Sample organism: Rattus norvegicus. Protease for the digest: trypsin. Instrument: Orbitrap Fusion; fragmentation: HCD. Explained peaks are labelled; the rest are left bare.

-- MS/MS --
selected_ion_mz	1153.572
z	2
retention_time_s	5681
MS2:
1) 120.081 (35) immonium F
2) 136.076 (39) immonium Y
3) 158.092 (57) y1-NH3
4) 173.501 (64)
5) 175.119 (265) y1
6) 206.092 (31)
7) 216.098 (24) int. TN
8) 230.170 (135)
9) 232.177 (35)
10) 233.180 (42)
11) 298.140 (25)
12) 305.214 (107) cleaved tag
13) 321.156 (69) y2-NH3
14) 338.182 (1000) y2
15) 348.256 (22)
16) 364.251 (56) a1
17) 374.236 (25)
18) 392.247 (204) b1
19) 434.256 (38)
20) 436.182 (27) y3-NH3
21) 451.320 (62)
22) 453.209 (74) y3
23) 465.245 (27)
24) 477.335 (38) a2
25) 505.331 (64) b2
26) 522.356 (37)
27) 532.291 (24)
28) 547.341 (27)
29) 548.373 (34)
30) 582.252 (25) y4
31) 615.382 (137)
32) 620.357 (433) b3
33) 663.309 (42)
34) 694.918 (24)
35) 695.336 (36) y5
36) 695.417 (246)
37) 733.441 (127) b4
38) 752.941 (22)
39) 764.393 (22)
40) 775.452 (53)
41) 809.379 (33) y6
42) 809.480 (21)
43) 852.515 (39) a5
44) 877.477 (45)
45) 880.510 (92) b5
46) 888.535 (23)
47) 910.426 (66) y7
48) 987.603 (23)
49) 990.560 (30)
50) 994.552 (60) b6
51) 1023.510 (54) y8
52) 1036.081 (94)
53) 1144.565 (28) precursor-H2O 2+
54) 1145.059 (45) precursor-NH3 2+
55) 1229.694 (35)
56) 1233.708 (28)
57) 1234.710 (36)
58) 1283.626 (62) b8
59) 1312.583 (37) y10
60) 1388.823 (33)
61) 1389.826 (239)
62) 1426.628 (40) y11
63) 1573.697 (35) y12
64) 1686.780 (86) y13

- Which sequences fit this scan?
  (+304.21)-SLDLFNC(+57.02)EITNLEDYR (0.99)

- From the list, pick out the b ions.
  b1, b2, b3, b4, b5, b6 and b8.

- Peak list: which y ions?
  y1, y2, y3, y4, y5, y6, y7, y8, y10, y11, y12 and y13.